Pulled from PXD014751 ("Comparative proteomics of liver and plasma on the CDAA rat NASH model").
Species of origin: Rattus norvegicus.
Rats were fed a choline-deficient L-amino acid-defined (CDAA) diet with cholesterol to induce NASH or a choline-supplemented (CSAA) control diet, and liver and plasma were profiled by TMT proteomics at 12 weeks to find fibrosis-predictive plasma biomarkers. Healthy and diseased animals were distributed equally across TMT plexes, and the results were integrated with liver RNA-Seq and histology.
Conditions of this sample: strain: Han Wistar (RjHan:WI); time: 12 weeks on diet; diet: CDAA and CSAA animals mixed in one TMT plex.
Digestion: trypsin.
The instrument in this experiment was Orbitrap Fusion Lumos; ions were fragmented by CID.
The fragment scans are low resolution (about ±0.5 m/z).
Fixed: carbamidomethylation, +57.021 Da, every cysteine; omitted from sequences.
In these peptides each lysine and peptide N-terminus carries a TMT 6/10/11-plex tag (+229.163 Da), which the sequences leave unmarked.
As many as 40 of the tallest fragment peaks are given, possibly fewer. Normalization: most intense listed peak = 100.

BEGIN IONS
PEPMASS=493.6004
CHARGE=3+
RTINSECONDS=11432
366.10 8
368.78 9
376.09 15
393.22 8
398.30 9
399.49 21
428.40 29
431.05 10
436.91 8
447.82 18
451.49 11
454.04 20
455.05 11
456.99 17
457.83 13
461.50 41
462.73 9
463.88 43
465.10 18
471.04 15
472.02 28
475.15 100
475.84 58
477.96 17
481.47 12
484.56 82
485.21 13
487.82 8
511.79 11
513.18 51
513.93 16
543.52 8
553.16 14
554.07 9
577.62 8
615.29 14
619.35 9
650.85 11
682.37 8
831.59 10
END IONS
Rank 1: ITVVGVGAVGM[Oxidation]AC, probability 90%
Molecular formula: C60[13C]4H112N15[15N]O19S2
Intensity explained: 24%
Cleavages seen: 6 of 12
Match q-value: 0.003
Neutral mass: 1477.779 Da
Peptide ends: one end was not made by the enzyme
Residues whose order the peaks leave open: I1-V3, V4-G7, G10-M11
Identified fragments: 428.40 b7++ | 454.04 y4+ | 463.88 b8++ | 487.82 prec-H2O+++ | 513.18 b9++ | 543.52 b3+ | 553.16 y5+ | 615.29 b11++ | 650.85 b12++